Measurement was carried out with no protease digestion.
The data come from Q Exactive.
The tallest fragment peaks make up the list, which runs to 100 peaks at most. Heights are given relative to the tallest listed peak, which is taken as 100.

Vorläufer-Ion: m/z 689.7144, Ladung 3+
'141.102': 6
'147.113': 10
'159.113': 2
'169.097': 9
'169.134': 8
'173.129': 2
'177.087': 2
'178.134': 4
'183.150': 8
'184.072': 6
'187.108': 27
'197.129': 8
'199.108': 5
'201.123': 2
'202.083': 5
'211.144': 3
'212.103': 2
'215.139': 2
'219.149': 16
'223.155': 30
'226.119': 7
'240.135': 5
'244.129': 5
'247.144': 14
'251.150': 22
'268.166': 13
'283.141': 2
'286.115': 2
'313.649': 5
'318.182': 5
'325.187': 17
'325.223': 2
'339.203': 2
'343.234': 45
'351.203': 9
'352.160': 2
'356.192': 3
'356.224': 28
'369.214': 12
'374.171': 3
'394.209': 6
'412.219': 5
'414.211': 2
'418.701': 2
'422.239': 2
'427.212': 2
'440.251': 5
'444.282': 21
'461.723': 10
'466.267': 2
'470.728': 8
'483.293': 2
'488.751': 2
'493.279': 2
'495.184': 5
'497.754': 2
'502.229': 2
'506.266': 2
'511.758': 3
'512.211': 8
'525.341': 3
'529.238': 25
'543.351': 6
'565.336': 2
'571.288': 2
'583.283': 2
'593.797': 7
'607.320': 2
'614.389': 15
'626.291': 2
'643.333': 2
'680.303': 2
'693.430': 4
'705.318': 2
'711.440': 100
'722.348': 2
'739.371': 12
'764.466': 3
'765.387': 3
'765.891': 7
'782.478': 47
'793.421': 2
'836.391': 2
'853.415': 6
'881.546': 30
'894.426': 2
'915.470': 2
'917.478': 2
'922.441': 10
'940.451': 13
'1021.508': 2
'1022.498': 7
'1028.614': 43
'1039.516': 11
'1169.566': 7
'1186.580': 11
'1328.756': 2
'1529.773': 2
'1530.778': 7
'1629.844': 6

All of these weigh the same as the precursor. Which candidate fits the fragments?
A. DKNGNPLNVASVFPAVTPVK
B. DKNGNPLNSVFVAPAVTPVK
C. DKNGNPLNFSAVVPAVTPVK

Answer B: DKNGNPLNSVFVAPAVTPVK. Totals of matched b and y ions: 15 for A, 24 for B and 15 for C.

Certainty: 0.99
Fragment annotation:
147.113	y1 +K
343.234	y3 +PV
444.282	y4 +T
543.351	y5 +V
614.389	y6 +A
711.440	y7 +P
356.224	y7 2+
782.478	y8 +A
881.546	y9 +V
1028.614	y10 +F
1328.756	y13 +NSV
244.129	b2 +DK
529.238	b5 +NGN
626.291	b6 +P
313.649	b6 2+
739.371	b7 +L
853.415	b8 +N
427.212	b8 2+
940.451	b9 +S
470.728	b9 2+
1039.516	b10 +V
1186.580	b11 +F
593.797	b11 2+
643.333	b12 2+ +V
325.223	y3-H2O
525.341	y5-H2O
693.430	y7-H2O
764.466	y8-H2O
226.119	b2-H2O
512.211	b5-NH3
722.348	b7-NH3
836.391	b8-NH3
418.701	b8-NH3 2+
922.441	b9-H2O
461.723	b9-H2O 2+
1021.508	b10-H2O
1022.498	b10-NH3
1169.566	b11-NH3
141.102	int. AP-CO
159.113	int. SV-CO
169.097	int. AP
169.134	int. PV-CO
173.129	int. VT-CO
183.150	int. PL-CO
184.072	int. NS-H2O
187.108	int. SV
197.129	int. PV
199.108	int. TP
201.123	int. VT
202.083	int. NS
211.144	int. PL
212.103	int. NP
219.149	int. VF-CO
240.135	int. APA
247.144	int. VF
268.166	int. VAP
286.115	int. NGN
318.182	int. FVA
325.187	int. NPL
339.203	int. VAPA
369.214	int. PAVT
412.219	int. PLNS
414.211	int. KNGN
466.267	int. PAVTP
565.336	int. PAVTPV